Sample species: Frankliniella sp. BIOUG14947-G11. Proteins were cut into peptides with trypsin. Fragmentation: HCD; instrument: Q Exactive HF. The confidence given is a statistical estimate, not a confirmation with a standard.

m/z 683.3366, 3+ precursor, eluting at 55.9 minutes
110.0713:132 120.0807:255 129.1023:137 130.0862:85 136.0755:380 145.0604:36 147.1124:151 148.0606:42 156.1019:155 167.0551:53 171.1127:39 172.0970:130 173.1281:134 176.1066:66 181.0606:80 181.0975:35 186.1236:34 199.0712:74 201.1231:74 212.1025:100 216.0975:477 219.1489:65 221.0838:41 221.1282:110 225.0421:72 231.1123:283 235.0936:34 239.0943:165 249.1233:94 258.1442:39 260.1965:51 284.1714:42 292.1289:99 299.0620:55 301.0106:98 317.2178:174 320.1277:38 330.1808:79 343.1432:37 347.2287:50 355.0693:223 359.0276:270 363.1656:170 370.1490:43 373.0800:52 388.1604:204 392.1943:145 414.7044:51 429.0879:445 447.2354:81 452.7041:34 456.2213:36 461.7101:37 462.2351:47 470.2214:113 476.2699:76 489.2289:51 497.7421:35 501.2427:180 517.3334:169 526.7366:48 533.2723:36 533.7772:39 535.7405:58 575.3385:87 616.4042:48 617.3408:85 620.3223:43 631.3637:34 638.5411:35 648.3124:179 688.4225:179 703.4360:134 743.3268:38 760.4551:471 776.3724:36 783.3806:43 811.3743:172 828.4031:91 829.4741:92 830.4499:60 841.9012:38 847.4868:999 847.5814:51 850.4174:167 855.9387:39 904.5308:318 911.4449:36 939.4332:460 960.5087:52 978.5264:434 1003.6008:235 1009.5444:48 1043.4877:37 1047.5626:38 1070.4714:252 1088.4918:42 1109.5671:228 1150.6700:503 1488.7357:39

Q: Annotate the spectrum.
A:
147.1124 y1 +K
260.1965 y2 +L
317.2178 y3 +G
517.3334 y4 +K(lac)
616.4042 y5 +V
703.4360 y6 +S
760.4551 y7 +G
847.4868 y8 +S
978.5264 y9 +M
1109.5671 y10 +M
388.1604 b3 +SYH
501.2427 b4 +I
648.3124 b5 +F
811.3743 b6 +Y
939.4332 b7 +Q
470.2214 b7^2
1070.4714 b8 +M
535.7405 b8^2
129.1023 y1-H2O
130.0862 y1-NH3
829.4741 y8-H2O
960.5087 y9-H2O
370.1490 b3-H2O
461.7101 b7-NH3^2
526.7366 b8-H2O^2
620.3223 a5
783.3806 a6
911.4449 a7
145.0604 SG internal
171.1127 GL internal
258.1442 K(lac)G internal
292.1289 YQ internal
110.0713 H immonium
120.0807 F immonium
136.0755 Y immonium

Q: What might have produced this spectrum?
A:
1. SYHIFYQMMSGSVK(lac)GLK (highly likely, 90%)

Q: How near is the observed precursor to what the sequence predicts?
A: The calculated m/z comes out at 683.3375, for an error of -1.3 ppm.

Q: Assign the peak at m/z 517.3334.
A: The peak at m/z 517.3334 is the ion y4, which here means the last 4 residues (KGLK), charge 1+.